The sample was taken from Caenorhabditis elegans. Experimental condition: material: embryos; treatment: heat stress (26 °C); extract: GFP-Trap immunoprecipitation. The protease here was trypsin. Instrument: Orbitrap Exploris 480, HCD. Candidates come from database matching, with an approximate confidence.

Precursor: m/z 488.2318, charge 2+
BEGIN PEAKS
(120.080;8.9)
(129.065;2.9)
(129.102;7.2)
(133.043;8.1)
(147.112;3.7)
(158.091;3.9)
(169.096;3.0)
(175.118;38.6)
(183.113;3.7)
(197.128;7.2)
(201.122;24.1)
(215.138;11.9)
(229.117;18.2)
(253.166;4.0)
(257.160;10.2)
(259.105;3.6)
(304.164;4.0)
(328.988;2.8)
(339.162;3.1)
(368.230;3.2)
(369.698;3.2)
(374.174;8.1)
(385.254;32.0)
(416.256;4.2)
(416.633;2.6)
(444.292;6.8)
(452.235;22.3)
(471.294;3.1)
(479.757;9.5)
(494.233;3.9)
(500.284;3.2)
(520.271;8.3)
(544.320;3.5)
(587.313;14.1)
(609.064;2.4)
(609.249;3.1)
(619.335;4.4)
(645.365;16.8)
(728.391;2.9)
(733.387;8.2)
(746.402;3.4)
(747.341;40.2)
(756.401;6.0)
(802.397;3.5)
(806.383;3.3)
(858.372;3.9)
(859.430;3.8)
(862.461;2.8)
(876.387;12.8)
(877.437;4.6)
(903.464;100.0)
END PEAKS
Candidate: VEC[Carbamidomethyl]SDPIR [secure]
Matched intensity: 40% | Protein: NudC domain-containing protein 1 (C44E4.5, A6PVA1)
What each peak is: 133.043 is imm C(cam); 158.091 is y1-NH3+; 175.118 is y1+; 201.122 is a2+; 229.117 is b2+; 368.230 is y3-NH3+; 374.174 is y6++; 385.254 is y3+; 500.284 is y4+; 587.313 is y5+; 747.341 is y6+; 858.372 is y7-H2O+; 876.387 is y7+